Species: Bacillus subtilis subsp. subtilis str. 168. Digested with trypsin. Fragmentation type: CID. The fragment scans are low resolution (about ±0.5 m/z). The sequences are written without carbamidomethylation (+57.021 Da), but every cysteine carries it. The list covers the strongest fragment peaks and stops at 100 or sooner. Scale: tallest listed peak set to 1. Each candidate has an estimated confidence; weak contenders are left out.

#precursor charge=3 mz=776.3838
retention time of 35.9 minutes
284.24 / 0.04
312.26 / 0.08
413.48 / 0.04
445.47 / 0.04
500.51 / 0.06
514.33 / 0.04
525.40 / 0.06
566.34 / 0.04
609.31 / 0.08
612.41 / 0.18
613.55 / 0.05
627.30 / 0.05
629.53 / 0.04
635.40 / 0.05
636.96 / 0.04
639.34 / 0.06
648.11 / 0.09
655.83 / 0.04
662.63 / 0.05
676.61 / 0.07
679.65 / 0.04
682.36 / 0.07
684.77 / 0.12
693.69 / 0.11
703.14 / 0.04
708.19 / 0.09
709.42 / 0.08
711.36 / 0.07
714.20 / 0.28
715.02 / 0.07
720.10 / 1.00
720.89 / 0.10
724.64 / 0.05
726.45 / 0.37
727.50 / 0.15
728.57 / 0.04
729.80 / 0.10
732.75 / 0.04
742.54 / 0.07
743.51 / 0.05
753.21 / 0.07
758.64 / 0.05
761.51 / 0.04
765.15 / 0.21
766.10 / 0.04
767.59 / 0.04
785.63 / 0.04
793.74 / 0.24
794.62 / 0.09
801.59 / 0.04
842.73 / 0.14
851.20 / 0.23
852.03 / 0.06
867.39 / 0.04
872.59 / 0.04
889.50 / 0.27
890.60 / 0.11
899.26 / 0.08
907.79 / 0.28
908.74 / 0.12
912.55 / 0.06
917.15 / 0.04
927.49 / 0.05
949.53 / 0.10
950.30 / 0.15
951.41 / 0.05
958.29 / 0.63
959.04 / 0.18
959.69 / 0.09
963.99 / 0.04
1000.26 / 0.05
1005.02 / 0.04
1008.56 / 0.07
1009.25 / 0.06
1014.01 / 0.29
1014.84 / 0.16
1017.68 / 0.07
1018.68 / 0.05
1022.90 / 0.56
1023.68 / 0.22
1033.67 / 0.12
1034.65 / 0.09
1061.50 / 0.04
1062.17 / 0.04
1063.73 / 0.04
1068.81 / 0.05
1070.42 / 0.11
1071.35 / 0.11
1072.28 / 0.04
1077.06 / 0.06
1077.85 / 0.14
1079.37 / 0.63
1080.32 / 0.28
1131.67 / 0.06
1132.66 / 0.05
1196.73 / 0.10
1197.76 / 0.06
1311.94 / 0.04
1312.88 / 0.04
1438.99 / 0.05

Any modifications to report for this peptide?
None to report.

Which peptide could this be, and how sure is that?
AVIETLDKYYNQYNSNVHR [confident]

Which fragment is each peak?
284.24 [b3], 312.26 [y2], 413.48 [b4], 514.33 [b5], 525.40 [y4], 566.34 [y9^2], 612.41 [y5], 613.55 [y5 isotope], 627.30 [b6], 648.11 [y10^2], 720.10 [b12^2 or y17^3], 726.45 [y6], 727.50 [y6 isotope], 729.80 [y11^2], 742.54 [b7], 793.74 [y12^2], 801.59 [b13^2], 851.20 [y13^2], 889.50 [y7], 890.60 [y7 isotope], 907.79 [y14^2], 958.29 [y15^2], 1008.56 [b17^2], 1017.68 [y8], 1018.68 [y8 isotope], 1022.90 [y16^2], 1033.67 [b9], 1034.65 [b9 isotope], 1077.06 [b18^2], 1079.37 [y17^2], 1131.67 [y9], 1132.66 [y9 isotope], 1196.73 [b10], 1197.76 [b10 isotope]

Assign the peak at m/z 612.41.
The annotation at m/z 612.41 is y5, which stands for the last 5 residues (SNVHR), charge 1+.

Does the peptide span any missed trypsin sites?
Missed cleavages: 1; C-terminal to K8.

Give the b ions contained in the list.
b3, b4, b5, b6, b7, b9, b10, b13, b17 and b18.